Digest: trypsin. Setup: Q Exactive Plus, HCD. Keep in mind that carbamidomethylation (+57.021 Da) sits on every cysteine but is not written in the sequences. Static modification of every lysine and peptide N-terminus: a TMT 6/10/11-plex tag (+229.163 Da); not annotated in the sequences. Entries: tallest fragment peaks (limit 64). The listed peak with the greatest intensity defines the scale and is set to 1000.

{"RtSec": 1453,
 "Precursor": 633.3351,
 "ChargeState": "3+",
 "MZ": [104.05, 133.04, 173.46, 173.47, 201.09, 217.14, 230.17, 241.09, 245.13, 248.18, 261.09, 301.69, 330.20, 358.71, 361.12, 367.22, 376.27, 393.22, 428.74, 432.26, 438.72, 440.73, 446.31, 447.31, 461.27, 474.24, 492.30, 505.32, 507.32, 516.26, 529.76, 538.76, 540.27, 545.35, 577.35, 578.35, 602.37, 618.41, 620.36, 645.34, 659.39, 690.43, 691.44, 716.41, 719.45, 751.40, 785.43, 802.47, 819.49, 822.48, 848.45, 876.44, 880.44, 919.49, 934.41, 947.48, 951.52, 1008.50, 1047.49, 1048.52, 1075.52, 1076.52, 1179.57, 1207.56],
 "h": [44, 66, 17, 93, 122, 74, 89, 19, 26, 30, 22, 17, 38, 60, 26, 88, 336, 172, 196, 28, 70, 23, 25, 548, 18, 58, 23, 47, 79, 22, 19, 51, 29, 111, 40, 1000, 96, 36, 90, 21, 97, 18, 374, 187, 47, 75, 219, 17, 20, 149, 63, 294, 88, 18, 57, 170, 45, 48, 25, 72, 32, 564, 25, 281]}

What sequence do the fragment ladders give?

Given a precursor m/z of 633.3351 and a charge of 3+, the neutral mass equals 1896.983 Da.

y series read C-terminus first; origin at water plus a proton (19.018):
y1 376.27: +357.25 = K(+229.16)
y2 447.31: +71.04 = A
y3 578.35: +131.04 = M
y4 691.44: +113.09 = L/I
y5 822.48: +131.04 = M
y6 951.52: +129.04 = E
Spacing between the final y ion and MH+: 946.47 = a gap, not read here

b ions: N-terminus first, starting mass one proton (1.007):
b2 432.26: +431.25 = possibly A + M, or T + T, after taking off the terminal +229.16 (order not shown)
b3 545.35: +113.09 = L/I
b4 602.37: +57.02 = G
b5 659.39: +57.02 = G
b6 716.41: +57.02 = G
b7 876.44: +160.03 = C(+57.02)
b8 947.48: +71.04 = A
b9 1076.52: +129.04 = E
b10 1207.56: +131.04 = M

Sequence with mass gaps: <gap 431.25>LGGGCAEMLMAK. Read L as L or I.

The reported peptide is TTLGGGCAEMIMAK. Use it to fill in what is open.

431.25: (+229.16)-TT, 431.258 by calculation
The whole peptide comes to 1896.988 Da, against 1896.983 measured.

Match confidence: near certain
Assigned peaks: 104.05 (imm. M) | 133.04 (imm. C(cam)) | 201.09 (AE internal) | 217.14 (MI-28 internal) | 230.17 (cleaved tag) | 245.13 (MI internal) | 261.09 (EM internal) | 361.12 (CAE internal) | 376.27 (y1) | 432.26 (b2) | 447.31 (y2) | 545.35 (b3) | 578.35 (y3) | 602.37 (b4) | 659.39 (b5) | 691.44 (y4) | 716.41 (b6) | 822.48 (y5) | 848.45 (a7) | 876.44 (b7) | 919.49 (a8) | 947.48 (b8) | 951.52 (y6) | 1048.52 (a9) | 1076.52 (b9) | 1179.57 (a10) | 1207.56 (b10)